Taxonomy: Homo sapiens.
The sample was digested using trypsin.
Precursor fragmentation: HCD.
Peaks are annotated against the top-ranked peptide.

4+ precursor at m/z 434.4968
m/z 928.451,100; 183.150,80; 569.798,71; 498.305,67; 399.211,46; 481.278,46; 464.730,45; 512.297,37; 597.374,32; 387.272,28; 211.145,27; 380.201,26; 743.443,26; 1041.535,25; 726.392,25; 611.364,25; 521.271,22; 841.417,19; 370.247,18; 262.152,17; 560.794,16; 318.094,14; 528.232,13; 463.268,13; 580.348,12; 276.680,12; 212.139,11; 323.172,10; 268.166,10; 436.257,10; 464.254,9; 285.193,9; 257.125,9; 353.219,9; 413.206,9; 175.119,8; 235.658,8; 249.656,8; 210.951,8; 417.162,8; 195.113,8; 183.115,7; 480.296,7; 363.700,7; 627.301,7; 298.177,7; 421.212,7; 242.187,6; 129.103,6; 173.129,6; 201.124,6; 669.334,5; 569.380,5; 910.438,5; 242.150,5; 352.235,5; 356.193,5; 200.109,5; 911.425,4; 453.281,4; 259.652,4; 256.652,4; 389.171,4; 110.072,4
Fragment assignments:
175.119 → y1 +R
262.152 → y2 +S
399.211 → y3 +H
200.109 → y3++
512.297 → y4 +I
256.652 → y4++
611.364 → y5 +V
726.392 → y6 +D
363.700 → y6++
841.417 → y7 +D
421.212 → y7++
928.451 → y8 +S
464.730 → y8++
1041.535 → y9 +L
521.271 → y9++
569.798 → y10++ +P
380.201 → y10+++
242.187 → b2 +KL
370.247 → b3 +Q
498.305 → b4 +Q
249.656 → b4++
597.374 → b5 +V
910.438 → y8-H2O
911.425 → y8-NH3
560.794 → y10-H2O++
352.235 → b3-H2O
353.219 → b3-NH3
480.296 → b4-H2O
481.278 → b4-NH3
580.348 → b5-NH3
569.380 → a5
173.129 → internal-LS-CO
183.115 → internal-LS-H2O
183.150 → internal-PL-CO
201.124 → internal-LS
211.145 → internal-PL
242.150 → internal-LQ
257.125 → internal-QQ
298.177 → internal-PLS
318.094 → internal-SDD
356.193 → internal-QQV
413.206 → internal-PLSD
417.162 → internal-SDDV
528.232 → internal-PLSDD
627.301 → internal-PLSDDV
110.072 → immonium H
Possible sequences:
1. KLQQVPLSDDVIHSR (0.99)
Error: +9.0 ppm
Share of listed intensity explained: 83%
Protein: Protein FAM200C (FAM200C, Q8IZ13)
Position in protein: 135-149
Measured neutral mass: 1733.958 Da
Order taken from the database: K1-L2